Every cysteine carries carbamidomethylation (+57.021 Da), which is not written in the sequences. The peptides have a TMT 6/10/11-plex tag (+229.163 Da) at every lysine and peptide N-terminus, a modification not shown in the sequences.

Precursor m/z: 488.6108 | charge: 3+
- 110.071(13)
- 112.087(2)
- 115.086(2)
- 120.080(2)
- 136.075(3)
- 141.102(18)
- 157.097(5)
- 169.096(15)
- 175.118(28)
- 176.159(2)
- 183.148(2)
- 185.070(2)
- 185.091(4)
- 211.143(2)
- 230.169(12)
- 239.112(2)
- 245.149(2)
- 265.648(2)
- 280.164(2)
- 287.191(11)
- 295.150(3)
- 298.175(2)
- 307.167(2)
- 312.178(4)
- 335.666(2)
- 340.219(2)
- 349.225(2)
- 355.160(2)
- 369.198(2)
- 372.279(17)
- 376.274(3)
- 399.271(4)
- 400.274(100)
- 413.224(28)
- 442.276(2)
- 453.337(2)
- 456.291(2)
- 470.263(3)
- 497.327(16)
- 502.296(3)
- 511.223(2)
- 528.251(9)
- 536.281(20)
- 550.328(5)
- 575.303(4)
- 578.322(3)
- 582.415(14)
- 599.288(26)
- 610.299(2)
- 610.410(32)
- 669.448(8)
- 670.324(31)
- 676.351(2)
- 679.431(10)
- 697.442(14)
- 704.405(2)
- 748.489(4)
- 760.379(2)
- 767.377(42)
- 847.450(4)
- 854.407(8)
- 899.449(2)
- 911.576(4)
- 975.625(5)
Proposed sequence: GLPLSPAADTHR (confidence 0.99)
Mods: only the fixed ones
Formula: C61[13C]4H107N18[15N]O19
Calculated mass: 1462.8095 Da
Error: +0.7 ppm
Intensity explained: 83%
Bond coverage: 11 of 11
Protein match: Uncharacterized protein (NEMVEDRAFT_v1g222254, A7T4K9)
Location: 211-222
Species: Nematostella vectensis
Neutral mass: 1462.811 Da
Interpreted peaks:
- 110.071(13) (imm(H))
- 112.087(2) (imm(R-NH3))
- 115.086(2) (?)
- 120.080(2) (?)
- 136.075(3) (?)
- 141.102(18) (internal PA-CO)
- 157.097(5) (internal SP-CO)
- 169.096(15) (internal PA)
- 175.118(28) (y1)
- 176.159(2) (?)
- 183.148(2) (internal LP-CO)
- 185.070(2) (?)
- 185.091(4) (internal SP)
- 211.143(2) (internal LP)
- 230.169(12) (whole tag)
- 239.112(2) (internal TH)
- 245.149(2) (?)
- 265.648(2) (?)
- 280.164(2) (internal PLS-H2O)
- 287.191(11) (b1)
- 295.150(3) (y2-NH3)
- 298.175(2) (internal PLS)
- 307.167(2) (?)
- 312.178(4) (y2)
- 335.666(2) (y6++)
- 340.219(2) (?)
- 349.225(2) (?)
- 355.160(2) (internal PAAD)
- 369.198(2) (?)
- 372.279(17) (a2)
- 376.274(3) (?)
- 399.271(4) (?)
- 400.274(100) (b2)
- 413.224(28) (y3)
- 442.276(2) (?)
- 453.337(2) (?)
- 456.291(2) (?)
- 470.263(3) (?)
- 497.327(16) (b3)
- 502.296(3) (?)
- 511.223(2) (y4-NH3)
- 528.251(9) (y4)
- 536.281(20) (?)
- 550.328(5) (?)
- 575.303(4) (?)
- 578.322(3) (?)
- 582.415(14) (a4)
- 599.288(26) (y5)
- 610.299(2) (?)
- 610.410(32) (b4)
- 669.448(8) (a5)
- 670.324(31) (y6)
- 676.351(2) (?)
- 679.431(10) (b5-H2O)
- 697.442(14) (b5)
- 704.405(2) (?)
- 748.489(4) (?)
- 760.379(2) (?)
- 767.377(42) (y7)
- 847.450(4) (?)
- 854.407(8) (y8)
- 899.449(2) (?)
- 911.576(4) (?)
- 975.625(5) (?)

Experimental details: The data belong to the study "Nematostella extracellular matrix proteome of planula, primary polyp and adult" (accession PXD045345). Origin (species): Nematostella vectensis. Conditions of this sample: material: decellularized mesoglea (extracellular matrix). The protease used was trypsin. Instrument | Q Exactive.